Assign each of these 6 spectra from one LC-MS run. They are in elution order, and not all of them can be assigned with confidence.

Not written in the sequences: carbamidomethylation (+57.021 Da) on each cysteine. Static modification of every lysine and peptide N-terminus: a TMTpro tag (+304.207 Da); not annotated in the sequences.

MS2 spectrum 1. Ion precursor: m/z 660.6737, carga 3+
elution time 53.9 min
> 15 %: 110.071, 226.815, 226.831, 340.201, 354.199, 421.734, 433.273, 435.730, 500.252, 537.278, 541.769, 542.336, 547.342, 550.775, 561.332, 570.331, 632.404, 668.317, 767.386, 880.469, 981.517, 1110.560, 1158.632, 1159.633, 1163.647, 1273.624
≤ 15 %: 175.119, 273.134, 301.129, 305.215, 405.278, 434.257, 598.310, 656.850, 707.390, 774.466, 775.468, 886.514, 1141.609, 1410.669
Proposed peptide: QHHYETIVMGASFR, probability 99%
Mass error: -0.8 ppm; Intensity explained: 65%; Backbone bonds with an ion: 10 of 13; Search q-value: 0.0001
Peak assignments: 570.331 -> b2 | 354.199 -> b3^2 | 110.071 -> immonium H | 1110.560 -> y10 | 1273.624 -> y11 | 541.769 -> b6-H2O^2 | 767.386 -> y7 | 433.273 -> b1 | 981.517 -> y9 | 500.252 -> b5^2 | 542.336 -> a2 | 668.317 -> y6 | 537.278 -> y5 | 880.469 -> y8 | 435.730 -> b4^2 | 550.775 -> b6^2 | 175.119 -> y1 | 598.310 -> b7-H2O^2 | 273.134 -> internal-HY-CO | 707.390 -> b3 | 656.850 -> b8^2 | 301.129 -> internal-HY | 305.215 -> intact tag | 405.278 -> a1

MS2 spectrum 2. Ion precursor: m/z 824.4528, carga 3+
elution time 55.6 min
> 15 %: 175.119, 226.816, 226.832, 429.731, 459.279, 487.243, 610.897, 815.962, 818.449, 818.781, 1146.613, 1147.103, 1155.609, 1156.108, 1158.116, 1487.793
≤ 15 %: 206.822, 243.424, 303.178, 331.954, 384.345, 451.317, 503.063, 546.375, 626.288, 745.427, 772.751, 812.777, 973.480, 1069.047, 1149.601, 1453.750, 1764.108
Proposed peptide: KQLLEYDDVANDQRR, probability 90%
Mass error: -2.4 ppm; Intensity explained: 32%; Backbone bonds with an ion: 6 of 14; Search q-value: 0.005
Peak assignments: 818.781 -> precursor-NH3^3 | 429.731 -> y7^2 | 487.243 -> y8^2 | 175.119 -> y1 | 459.279 -> y3 | 610.897 -> b5^2 | 818.449 -> precursor-H2O^3 | 546.375 -> b4^2 | 973.480 -> y8 | 626.288 -> y10^2

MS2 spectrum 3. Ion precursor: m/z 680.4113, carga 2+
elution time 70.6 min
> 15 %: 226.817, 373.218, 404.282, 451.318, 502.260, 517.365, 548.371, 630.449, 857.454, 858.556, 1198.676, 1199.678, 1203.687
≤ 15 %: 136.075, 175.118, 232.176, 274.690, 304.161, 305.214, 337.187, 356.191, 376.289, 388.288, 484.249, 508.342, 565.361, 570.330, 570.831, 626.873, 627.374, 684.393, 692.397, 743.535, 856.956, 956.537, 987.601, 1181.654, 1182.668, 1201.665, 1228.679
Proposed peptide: VLILDEPTR, probability 65% or VILLDEPTR, probability 35%
Leucine and isoleucine cannot be told apart here.
Peak assignments for the leading candidate: 502.260 -> y4 | 373.218 -> y3 | 858.556 -> b5 | 404.282 -> b1 | 517.365 -> b2 | 630.449 -> b3 | 305.214 -> intact tag | 956.537 -> y8 | 356.191 -> y3-NH3 | 175.118 -> y1 | 987.601 -> b6 | 484.249 -> y4-H2O | 376.289 -> a1 | 743.535 -> b4

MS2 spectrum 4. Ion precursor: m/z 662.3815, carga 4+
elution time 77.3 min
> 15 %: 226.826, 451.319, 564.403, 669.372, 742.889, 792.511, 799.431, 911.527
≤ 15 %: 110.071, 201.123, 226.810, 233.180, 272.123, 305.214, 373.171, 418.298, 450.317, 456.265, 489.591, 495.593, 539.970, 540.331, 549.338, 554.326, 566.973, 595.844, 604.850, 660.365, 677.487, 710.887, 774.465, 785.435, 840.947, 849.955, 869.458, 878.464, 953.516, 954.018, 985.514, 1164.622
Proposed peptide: IQVEHPVTEM[Oxidation]ITGVDLIK, probability 99%
Mass error: +0.4 ppm; Intensity explained: 79%; Backbone bonds with an ion: 14 of 17; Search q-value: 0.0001
Peak assignments: 451.319 -> y1 | 742.889 -> b10^2 | 564.403 -> y2 | 669.372 -> b9^2 | 911.527 -> b5 | 799.431 -> b11^2 | 792.511 -> y4 | 774.465 -> b4 | 985.514 -> b15^2 | 660.365 -> b9-H2O^2 | 554.326 -> b7^2 | 878.464 -> b13^2 | 604.850 -> b8^2 | 456.265 -> b5^2 | 595.844 -> b8-H2O^2 | 677.487 -> y3 | 840.947 -> b12-H2O^2 | 869.458 -> b13-H2O^2 | 418.298 -> b1 | 305.214 -> intact tag | 849.955 -> b12^2 | 373.171 -> internal-TGVD | 272.123 -> internal-GVD | 110.071 -> immonium H | 201.123 -> internal-VT

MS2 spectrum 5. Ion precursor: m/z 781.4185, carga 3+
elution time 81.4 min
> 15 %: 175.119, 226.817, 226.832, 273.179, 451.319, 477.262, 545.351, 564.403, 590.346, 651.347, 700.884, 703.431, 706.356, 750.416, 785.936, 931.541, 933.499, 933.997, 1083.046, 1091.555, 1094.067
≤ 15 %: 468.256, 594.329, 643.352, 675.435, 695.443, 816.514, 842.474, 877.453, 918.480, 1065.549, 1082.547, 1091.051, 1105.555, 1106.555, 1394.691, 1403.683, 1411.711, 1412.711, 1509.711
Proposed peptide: GDIIIDGGNTFFQDTIRR, probability 90%
Mass error: -0.6 ppm; Intensity explained: 51%; Backbone bonds with an ion: 8 of 17; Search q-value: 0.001
Peak assignments: 706.356 -> y12^2 | 703.431 -> b4 | 590.346 -> b3 | 477.262 -> b2 | 273.179 -> y4^2 | 933.997 -> y16^2 isotope | 931.541 -> b6 | 175.119 -> y1 | 933.499 -> y16^2 | 545.351 -> y4 | 1065.549 -> y8-NH3 | 918.480 -> y7-NH3 | 643.352 -> y5-NH3 | 1412.711 -> y12 isotope | 816.514 -> b5 | 1411.711 -> y12 | 468.256 -> y7^2 | 1394.691 -> y12-NH3 | 1509.711 -> y13-NH3 | 675.435 -> a4

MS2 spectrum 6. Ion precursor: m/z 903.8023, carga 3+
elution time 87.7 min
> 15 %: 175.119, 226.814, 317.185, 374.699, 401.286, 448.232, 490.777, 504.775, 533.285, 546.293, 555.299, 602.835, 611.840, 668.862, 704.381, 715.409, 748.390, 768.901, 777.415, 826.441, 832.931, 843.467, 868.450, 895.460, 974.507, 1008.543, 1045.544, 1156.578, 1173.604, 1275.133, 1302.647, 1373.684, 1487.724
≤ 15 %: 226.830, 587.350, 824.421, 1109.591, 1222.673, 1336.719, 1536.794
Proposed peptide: RGDDFITLNAEQAMQGAADILR, probability 99%
Mass error: -1.0 ppm; Intensity explained: 91%; Backbone bonds with an ion: 16 of 21; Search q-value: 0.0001
Peak assignments: 668.862 -> b9^2 | 715.409 -> y7 | 974.507 -> y9 | 1045.544 -> y10 | 374.699 -> b4^2 | 555.299 -> b7^2 | 768.901 -> b11^2 | 843.467 -> y8 | 401.286 -> y3 | 832.931 -> b12^2 | 704.381 -> b10^2 | 611.840 -> b8^2 | 1173.604 -> y11 | 546.293 -> b7-H2O^2 | 748.390 -> b4 | 868.450 -> b13^2 | 504.775 -> b6^2 | 1302.647 -> y12 | 448.232 -> b5^2 | 826.441 -> y8-NH3 | 602.835 -> b8-H2O^2 | 1487.724 -> y14 | 1156.578 -> y11-NH3 | 1373.684 -> y13 | 175.119 -> y1 | 1008.543 -> b6 | 317.185 -> b3^2 | 895.460 -> b5 | 1109.591 -> b7 | 1536.794 -> b11 | 1222.673 -> b8 | 824.421 -> b12-NH3^2 | 587.350 -> y5 | 1336.719 -> b9

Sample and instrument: Peptides were produced with trypsin as the protease. MS instrument: Orbitrap Fusion Lumos.